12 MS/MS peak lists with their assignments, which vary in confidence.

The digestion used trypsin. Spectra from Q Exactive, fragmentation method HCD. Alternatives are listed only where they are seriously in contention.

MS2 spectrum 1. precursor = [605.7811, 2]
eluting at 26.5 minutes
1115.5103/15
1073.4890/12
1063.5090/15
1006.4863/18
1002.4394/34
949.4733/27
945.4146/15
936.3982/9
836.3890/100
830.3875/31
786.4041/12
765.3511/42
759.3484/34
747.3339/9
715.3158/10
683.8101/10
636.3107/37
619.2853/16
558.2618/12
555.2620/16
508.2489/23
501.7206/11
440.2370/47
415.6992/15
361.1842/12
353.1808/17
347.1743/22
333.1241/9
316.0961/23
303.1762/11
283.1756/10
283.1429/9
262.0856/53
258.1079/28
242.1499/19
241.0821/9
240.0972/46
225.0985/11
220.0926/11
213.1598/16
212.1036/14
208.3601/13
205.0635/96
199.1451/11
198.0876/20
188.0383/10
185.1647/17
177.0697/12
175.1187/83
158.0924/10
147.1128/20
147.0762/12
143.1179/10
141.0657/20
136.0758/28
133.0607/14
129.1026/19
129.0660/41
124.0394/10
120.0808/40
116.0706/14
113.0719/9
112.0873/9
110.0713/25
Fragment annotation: 175.1187 = y1 | 361.1842 = y3 | 508.2489 = y4 | 636.3107 = y5 | 765.3511 = y6 | 836.3890 = y7 | 949.4733 = y8 | 1006.4863 = y9 | 1063.5090 = y10 | 205.0635 = b2 | 262.0856 = b3 | 158.0924 = y1-NH3 | 619.2853 = y5-NH3 | 747.3339 = y6-H2O | 141.0657 = b2-CH4SO | 198.0876 = b3-CH4SO | 177.0697 = a2 | 240.0972 = int(EQ-H2O) | 242.1499 = int(GIA) | 258.1079 = int(EQ) | 112.0873 = immonium R-NH3 | 120.0808 = immonium F
Match: M(ox)GGIAEQFADR (0.99)
Chemical formula: C50H79N15O18S
Theoretical neutral mass: 1209.5448 Da
Share of listed intensity explained: 51%
Peptide ends: one end was not made by the enzyme

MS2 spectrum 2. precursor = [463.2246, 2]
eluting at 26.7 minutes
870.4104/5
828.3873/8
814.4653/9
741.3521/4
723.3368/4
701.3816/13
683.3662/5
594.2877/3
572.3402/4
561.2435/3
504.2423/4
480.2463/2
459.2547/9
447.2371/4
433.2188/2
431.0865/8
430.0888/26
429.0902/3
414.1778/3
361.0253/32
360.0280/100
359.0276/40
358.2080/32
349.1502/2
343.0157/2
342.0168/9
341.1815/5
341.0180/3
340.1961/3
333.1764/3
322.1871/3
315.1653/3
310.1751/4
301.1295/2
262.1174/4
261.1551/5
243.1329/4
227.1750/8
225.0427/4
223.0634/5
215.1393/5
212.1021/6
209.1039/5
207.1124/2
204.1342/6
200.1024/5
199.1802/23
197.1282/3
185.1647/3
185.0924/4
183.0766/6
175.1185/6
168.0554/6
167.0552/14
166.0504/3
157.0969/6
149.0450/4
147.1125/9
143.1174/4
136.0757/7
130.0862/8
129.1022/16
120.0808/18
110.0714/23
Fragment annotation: 147.1125 = y1 | 204.1342 = y2 | 333.1764 = y3 | 480.2463 = y4 | 594.2877 = y5 | 741.3521 = y6 | 828.3873 = y7 | 185.0924 = b2 | 129.1022 = y1-H2O | 130.0862 = y1-NH3 | 315.1653 = y3-H2O | 157.0969 = a2 | 120.0808 = immonium F
Match: PSFNFEGK (0.90)
Chemical formula: C43H60N10O13
Theoretical neutral mass: 924.4341 Da
Share of listed intensity explained: 15%

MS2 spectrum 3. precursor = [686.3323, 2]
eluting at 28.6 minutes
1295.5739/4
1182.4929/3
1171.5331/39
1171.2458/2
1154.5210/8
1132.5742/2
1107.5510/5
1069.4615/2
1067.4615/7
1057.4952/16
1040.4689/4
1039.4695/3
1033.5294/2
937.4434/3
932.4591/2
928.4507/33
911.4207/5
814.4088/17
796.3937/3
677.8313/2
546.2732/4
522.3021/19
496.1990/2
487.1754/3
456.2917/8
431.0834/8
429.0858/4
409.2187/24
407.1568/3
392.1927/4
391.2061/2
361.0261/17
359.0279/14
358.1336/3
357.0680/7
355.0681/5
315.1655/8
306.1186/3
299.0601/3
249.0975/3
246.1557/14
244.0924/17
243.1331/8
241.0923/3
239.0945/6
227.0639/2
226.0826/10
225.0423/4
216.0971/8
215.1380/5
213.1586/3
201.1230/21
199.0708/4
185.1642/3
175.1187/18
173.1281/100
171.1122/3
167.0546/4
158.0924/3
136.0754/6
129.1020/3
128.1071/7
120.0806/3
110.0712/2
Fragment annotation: 175.1187 = y1 | 246.1557 = y2 | 409.2187 = y3 | 522.3021 = y4 | 814.4088 = y6 | 928.4507 = y7 | 1057.4952 = y8 | 1171.5331 = y9 | 201.1230 = b2 | 315.1655 = b3 | 158.0924 = y1-NH3 | 391.2061 = y3-H2O | 392.1927 = y3-NH3 | 796.3937 = y6-H2O | 911.4207 = y7-NH3 | 1040.4689 = y8-NH3 | 173.1281 = a2 | 216.0971 = int(NE-CO) | 226.0826 = int(NE-H2O) | 244.0924 = int(NE) | 358.1336 = int(NEN) | 407.1568 = int(NEY) | 487.1754 = int(NENE) | 136.0754 = immonium Y
Match: SINENEYLYAR (0.99)
Chemical formula: C60H90N16O21
Theoretical neutral mass: 1370.6466 Da
Share of listed intensity explained: 67%
Peptide ends: one end was not made by the enzyme

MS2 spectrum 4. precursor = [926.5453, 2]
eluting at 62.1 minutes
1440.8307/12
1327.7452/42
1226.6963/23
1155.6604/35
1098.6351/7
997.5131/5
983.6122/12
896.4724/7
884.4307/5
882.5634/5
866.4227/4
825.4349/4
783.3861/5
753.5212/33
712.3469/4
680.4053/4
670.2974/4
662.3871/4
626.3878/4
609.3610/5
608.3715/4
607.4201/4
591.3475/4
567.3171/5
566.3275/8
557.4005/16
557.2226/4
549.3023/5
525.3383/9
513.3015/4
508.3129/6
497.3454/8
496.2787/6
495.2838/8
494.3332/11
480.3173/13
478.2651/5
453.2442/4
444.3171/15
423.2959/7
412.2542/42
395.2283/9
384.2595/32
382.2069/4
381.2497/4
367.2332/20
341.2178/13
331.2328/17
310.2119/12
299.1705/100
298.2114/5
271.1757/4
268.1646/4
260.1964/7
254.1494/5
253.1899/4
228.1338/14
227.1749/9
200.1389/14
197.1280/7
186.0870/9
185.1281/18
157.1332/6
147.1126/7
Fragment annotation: 147.1126 = y1 | 260.1964 = y2 | 331.2328 = y3 | 444.3171 = y4 | 557.4005 = y5 | 753.5212 = y7 | 882.5634 = y8 | 983.6122 = y9 | 1098.6351 = y10 | 1155.6604 = y11 | 1226.6963 = y12 | 1327.7452 = y13 | 1440.8307 = y14 | 185.1281 = b2 | 299.1705 = b3 | 412.2542 = b4 | 525.3383 = b5 | 626.3878 = b6 | 395.2283 = b4-NH3 | 508.3129 = b5-NH3 | 608.3715 = b6-H2O | 609.3610 = b6-NH3 | 157.1332 = a2 | 271.1757 = a3 | 384.2595 = a4 | 497.3454 = a5 | 186.0870 = int(AN) | 197.1280 = int(PV) | 200.1389 = int(NL-CO) | 227.1749 = int(LL) | 228.1338 = int(NL) | 298.2114 = int(LLA) | 310.2119 = int(PVL) | 341.2178 = int(NLL) | 423.2959 = int(PVLL) | 494.3332 = int(PVLLA) | 607.4201 = int(PVLLAL)
Match: LANLLTAGDTEPVLLALK (0.99)
Chemical formula: C84H146N20O26
Theoretical neutral mass: 1851.0717 Da
Share of listed intensity explained: 79%
Peptide ends: one end was not made by the enzyme

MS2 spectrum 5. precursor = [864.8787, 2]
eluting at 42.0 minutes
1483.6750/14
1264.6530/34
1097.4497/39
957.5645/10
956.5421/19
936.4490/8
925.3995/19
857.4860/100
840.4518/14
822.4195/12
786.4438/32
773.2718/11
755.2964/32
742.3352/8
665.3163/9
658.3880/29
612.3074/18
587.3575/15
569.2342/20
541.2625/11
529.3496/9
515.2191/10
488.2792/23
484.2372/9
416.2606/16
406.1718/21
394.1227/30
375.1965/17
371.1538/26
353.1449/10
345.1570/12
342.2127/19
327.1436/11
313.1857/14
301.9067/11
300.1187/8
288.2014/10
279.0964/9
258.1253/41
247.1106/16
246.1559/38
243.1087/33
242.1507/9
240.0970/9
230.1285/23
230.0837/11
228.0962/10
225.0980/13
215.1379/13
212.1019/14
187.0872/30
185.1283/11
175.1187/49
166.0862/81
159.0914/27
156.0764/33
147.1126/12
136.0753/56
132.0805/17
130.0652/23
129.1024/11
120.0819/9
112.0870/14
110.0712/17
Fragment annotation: 156.0764 = y1 | 243.1087 = y2 | 406.1718 = y3 | 569.2342 = y4 | 755.2964 = y6 | 925.3995 = y8 | 1097.4497 = y10 | 258.1253 = b2 | 345.1570 = b3 | 225.0980 = y2-H2O | 327.1436 = b3-H2O | 515.2191 = b5-H2O | 230.1285 = a2 | 110.0712 = immonium H | 136.0753 = immonium Y | 159.0914 = immonium W
Match: AWSTSVGDGIGEYYSH (0.99)
Chemical formula: C77H105N19O27
Theoretical neutral mass: 1727.7427 Da
Share of listed intensity explained: 30%
Peptide ends: one end was not made by the enzyme

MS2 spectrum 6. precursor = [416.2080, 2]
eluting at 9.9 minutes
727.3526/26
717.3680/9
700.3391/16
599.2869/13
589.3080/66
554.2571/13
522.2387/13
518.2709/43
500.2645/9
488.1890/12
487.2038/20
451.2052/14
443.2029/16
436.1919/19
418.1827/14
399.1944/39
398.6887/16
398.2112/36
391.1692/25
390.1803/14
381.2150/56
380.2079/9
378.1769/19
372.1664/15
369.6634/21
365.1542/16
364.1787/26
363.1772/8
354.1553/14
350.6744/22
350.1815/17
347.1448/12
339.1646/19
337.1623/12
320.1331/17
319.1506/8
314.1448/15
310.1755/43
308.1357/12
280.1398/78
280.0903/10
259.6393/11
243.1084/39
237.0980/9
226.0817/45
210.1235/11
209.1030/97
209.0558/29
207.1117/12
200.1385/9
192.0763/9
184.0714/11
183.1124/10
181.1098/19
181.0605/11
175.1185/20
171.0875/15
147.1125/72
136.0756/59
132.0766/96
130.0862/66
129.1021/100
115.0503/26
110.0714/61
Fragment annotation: 147.1125 = y1 | 310.1755 = y2 | 381.2150 = y3 | 518.2709 = y4 | 259.6393 = y4^2+ | 589.3080 = y5 | 717.3680 = y6 | 243.1084 = b2 | 314.1448 = b3 | 451.2052 = b4 | 522.2387 = b5 | 129.1021 = y1-H2O | 130.0862 = y1-NH3 | 500.2645 = y4-H2O | 700.3391 = y6-NH3 | 350.6744 = y6-NH3^2+ | 226.0817 = b2-NH3 | 280.1398 = int(AHA) | 337.1623 = int(QAH) | 372.1664 = int(HAY) | 443.2029 = int(AHAY) | 110.0714 = immonium H | 136.0756 = immonium Y
Match: NQAHAYK (0.99)
Chemical formula: C36H54N12O11
Theoretical neutral mass: 830.4035 Da
Share of listed intensity explained: 51%
Peptide ends: one end was not made by the enzyme

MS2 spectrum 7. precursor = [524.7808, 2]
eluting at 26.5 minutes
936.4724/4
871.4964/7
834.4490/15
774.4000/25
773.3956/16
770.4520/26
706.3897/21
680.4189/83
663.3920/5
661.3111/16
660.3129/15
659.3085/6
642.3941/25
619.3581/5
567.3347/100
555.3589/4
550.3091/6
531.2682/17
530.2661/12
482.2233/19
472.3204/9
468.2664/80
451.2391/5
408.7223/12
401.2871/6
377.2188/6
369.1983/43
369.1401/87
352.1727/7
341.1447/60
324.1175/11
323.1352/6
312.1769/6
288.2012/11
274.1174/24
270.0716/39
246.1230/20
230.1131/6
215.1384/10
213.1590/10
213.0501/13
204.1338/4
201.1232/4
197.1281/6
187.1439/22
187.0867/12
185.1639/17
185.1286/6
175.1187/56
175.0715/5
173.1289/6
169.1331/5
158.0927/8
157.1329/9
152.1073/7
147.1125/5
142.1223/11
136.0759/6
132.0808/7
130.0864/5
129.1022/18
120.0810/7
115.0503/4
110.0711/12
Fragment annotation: 175.1187 = y1 | 312.1769 = y2 | 369.1983 = y3 | 468.2664 = y4 | 567.3347 = y5 | 680.4189 = y6 | 213.0501 = b2 | 270.0716 = b3 | 369.1401 = b4 | 482.2233 = b5 | 158.0927 = y1-NH3 | 352.1727 = y3-NH3 | 451.2391 = y4-NH3 | 550.3091 = y5-NH3 | 663.3920 = y6-NH3 | 341.1447 = a4 | 185.1639 = int(VI-CO) | 213.1590 = int(VI) | 110.0711 = immonium H
Match: DN(-nh3)GVIVVGHR (0.75) / none of these (0.25)

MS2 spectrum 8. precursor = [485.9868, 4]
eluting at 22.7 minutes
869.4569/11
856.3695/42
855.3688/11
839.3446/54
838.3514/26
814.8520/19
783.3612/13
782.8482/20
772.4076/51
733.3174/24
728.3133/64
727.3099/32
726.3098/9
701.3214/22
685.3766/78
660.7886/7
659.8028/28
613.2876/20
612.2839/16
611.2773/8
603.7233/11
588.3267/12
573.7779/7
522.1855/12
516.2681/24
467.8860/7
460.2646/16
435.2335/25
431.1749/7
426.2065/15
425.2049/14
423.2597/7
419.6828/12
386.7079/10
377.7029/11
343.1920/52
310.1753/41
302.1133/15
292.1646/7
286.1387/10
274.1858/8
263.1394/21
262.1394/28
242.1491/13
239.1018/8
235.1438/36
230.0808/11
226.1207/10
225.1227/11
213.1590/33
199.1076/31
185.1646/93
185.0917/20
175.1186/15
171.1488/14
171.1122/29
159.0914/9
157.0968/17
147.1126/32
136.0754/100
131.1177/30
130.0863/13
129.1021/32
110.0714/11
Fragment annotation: 147.1126 = y1 | 310.1753 = y2 | 423.2597 = y3 | 516.2681 = y8^2+ | 573.7779 = y9^2+ | 659.8028 = y11^2+ | 733.3174 = y12^2+ | 814.8520 = y13^2+ | 213.1590 = b2 | 129.1021 = y1-H2O | 130.0863 = y1-NH3 | 292.1646 = y2-H2O | 701.3214 = y12-CH4SO^2+ | 782.8482 = y13-CH4SO^2+ | 185.1646 = a2 | 110.0714 = immonium H | 136.0754 = immonium Y
Match: LVVYM(ox)GDDERGEHIYK at M+1 (0.99)
Chemical formula: C85H130N22O28S
Theoretical neutral mass: 1938.9146 Da
Share of listed intensity explained: 34%

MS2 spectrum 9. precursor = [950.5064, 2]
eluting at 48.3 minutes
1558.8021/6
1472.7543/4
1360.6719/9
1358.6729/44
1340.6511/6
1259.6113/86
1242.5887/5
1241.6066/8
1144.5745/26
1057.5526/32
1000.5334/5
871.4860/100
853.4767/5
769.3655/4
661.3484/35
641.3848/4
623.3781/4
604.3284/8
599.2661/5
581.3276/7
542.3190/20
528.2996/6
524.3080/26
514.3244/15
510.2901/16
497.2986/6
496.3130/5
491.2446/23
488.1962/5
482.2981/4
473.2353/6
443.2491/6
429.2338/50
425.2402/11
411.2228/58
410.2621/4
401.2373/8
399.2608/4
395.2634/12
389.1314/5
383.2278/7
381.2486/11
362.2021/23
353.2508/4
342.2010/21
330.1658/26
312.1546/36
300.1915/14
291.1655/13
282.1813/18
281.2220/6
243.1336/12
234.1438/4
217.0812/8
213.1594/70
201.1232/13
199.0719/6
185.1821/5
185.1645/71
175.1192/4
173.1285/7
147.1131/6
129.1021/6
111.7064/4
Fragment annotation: 147.1131 = y1 | 234.1438 = y2 | 291.1655 = y3 | 362.2021 = y4 | 491.2446 = y5 | 604.3284 = y6 | 661.3484 = y7 | 871.4860 = y9 | 1000.5334 = y10 | 1057.5526 = y11 | 1144.5745 = y12 | 1259.6113 = y13 | 1358.6729 = y14 | 1558.8021 = y16 | 213.1594 = b2 | 342.2010 = b3 | 429.2338 = b4 | 542.3190 = b5 | 641.3848 = b6 | 129.1021 = y1-H2O | 473.2353 = y5-H2O | 853.4767 = y9-H2O | 1241.6066 = y13-H2O | 1242.5887 = y13-NH3 | 1340.6511 = y14-H2O | 411.2228 = b4-H2O | 524.3080 = b5-H2O | 623.3781 = b6-H2O | 185.1645 = a2 | 401.2373 = a4 | 514.3244 = a5 | 173.1285 = int(SL-CO) | 199.0719 = int(ES-H2O) | 201.1232 = int(SL) | 217.0812 = int(ES) | 243.1336 = int(IE) | 282.1813 = int(SLV-H2O) | 300.1915 = int(SLV) | 312.1546 = int(IES-H2O) | 330.1658 = int(IES) | 381.2486 = int(PLGL) | 389.1314 = int(N(deam)SGE) | 443.2491 = int(IESL) | 510.2901 = int(PLGLE) | 581.3276 = int(PLGLEA)
Match: VIESLVN(deam)SGEPLGLEAGSK (0.90)
Chemical formula: C82H138N20O31
Theoretical neutral mass: 1898.9837 Da
Share of listed intensity explained: 90%

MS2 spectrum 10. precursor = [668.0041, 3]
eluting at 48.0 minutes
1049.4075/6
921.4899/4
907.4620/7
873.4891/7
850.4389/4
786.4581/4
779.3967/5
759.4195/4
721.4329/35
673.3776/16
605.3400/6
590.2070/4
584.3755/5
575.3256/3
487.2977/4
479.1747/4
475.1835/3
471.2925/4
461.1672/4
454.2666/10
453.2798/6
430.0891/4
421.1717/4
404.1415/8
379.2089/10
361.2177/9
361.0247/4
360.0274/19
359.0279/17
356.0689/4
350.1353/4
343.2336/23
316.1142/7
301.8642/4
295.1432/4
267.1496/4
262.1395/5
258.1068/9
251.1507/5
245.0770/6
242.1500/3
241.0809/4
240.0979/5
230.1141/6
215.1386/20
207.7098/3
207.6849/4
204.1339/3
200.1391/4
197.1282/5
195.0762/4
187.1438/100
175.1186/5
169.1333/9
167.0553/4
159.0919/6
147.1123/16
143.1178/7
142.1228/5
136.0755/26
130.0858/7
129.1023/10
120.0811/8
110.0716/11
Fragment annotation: 147.1123 = y1 | 343.2336 = y3 | 471.2925 = y4 | 584.3755 = y5 | 721.4329 = y6 | 361.2177 = y6^2+ | 215.1386 = b2 | 129.1023 = y1-H2O | 130.0858 = y1-NH3 | 453.2798 = y4-H2O | 454.2666 = y4-NH3 | 197.1282 = b2-H2O | 187.1438 = a2 | 230.1141 = int(QE-CO) | 240.0979 = int(QE-H2O) | 242.1500 = int(IQ) | 245.0770 = int(DE) | 251.1507 = int(HI) | 258.1068 = int(QE) | 316.1142 = int(ADE) | 350.1353 = int(YAD) | 379.2089 = int(HIQ) | 421.1717 = int(QEY) | 479.1747 = int(EYAD) | 110.0716 = immonium H | 136.0755 = immonium Y | 159.0919 = immonium W
Match: TIQEYADEIW(diox)HIQPVK (0.40) / none of these (0.60)

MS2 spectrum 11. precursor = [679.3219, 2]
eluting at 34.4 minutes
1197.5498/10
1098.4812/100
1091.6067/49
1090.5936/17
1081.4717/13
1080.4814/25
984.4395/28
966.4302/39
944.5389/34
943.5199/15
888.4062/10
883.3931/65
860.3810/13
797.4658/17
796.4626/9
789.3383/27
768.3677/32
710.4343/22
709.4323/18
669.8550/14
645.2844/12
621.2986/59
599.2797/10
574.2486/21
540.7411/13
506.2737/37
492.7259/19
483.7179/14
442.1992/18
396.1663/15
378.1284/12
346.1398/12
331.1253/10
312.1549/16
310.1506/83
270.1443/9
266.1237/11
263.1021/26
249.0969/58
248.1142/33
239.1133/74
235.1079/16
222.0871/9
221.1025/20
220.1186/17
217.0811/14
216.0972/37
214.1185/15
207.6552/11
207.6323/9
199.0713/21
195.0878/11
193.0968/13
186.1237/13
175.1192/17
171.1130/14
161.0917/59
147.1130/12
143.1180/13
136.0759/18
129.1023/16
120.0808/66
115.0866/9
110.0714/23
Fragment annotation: 161.0917 = y2 | 239.1133 = b2 | 310.1506 = b3 | 506.2737 = b5 | 621.2986 = b6 | 768.3677 = b7 | 883.3931 = b8 | 442.1992 = b8^2+ | 984.4395 = b9 | 492.7259 = b9^2+ | 1098.4812 = b10 | 1197.5498 = b11 | 599.2797 = b11^2+ | 221.1025 = b2-H2O | 966.4302 = b9-H2O | 483.7179 = b9-H2O^2+ | 1080.4814 = b10-H2O | 540.7411 = b10-H2O^2+ | 143.1180 = int(VA-CO) | 171.1130 = int(VA) | 186.1237 = int(NV-CO) | 199.0713 = int(DT-H2O) | 214.1185 = int(NV) | 216.0972 = int(TN) | 217.0811 = int(DT) | 235.1079 = int(DF-CO) | 263.1021 = int(DF) | 312.1549 = int(PVD) | 331.1253 = int(DTN) | 378.1284 = int(DFD) | 574.2486 = int(PVDFD) | 110.0714 = immonium H | 120.0808 = immonium F
Match: THAPVDFDTNVAA (0.99)
Chemical formula: C59H88N16O21
Theoretical neutral mass: 1356.6310 Da
Share of listed intensity explained: 65%
Peptide ends: one end was not made by the enzyme

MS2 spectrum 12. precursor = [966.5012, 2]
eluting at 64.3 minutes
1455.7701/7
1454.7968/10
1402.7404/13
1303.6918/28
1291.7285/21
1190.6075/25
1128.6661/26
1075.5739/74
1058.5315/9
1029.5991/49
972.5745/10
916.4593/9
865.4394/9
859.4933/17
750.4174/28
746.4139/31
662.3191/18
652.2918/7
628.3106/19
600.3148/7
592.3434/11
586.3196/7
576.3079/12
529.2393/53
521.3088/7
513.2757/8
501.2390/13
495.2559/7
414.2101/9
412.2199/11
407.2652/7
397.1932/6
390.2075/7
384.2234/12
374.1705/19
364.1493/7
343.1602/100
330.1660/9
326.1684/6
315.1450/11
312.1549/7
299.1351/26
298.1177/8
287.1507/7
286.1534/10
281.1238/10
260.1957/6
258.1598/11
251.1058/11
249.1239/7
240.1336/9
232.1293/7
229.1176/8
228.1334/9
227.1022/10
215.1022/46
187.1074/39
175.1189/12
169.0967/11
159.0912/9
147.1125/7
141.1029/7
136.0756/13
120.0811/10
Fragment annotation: 147.1125 = y1 | 260.1957 = y2 | 407.2652 = y3 | 521.3088 = y4 | 592.3434 = y5 | 750.4174 = y7 | 865.4394 = y8 | 1075.5739 = y10 | 1190.6075 = y11 | 1303.6918 = y12 | 1402.7404 = y13 | 215.1022 = b2 | 343.1602 = b3 | 529.2393 = b4 | 628.3106 = b5 | 187.1074 = a2 | 600.3148 = a5 | 228.1334 = int(VQ) | 229.1176 = int(ID) | 258.1598 = int(WV-CO) | 286.1534 = int(WV) | 287.1507 = int(QW-CO) | 315.1450 = int(QW) | 326.1684 = int(IDP) | 414.2101 = int(VQW) | 120.0811 = immonium F | 159.0912 = immonium W
Match: DVQWVIDPLDGTANFIK at M+1 (0.99)
Chemical formula: C89H135N21O27
Theoretical neutral mass: 1929.9836 Da
Share of listed intensity explained: 55%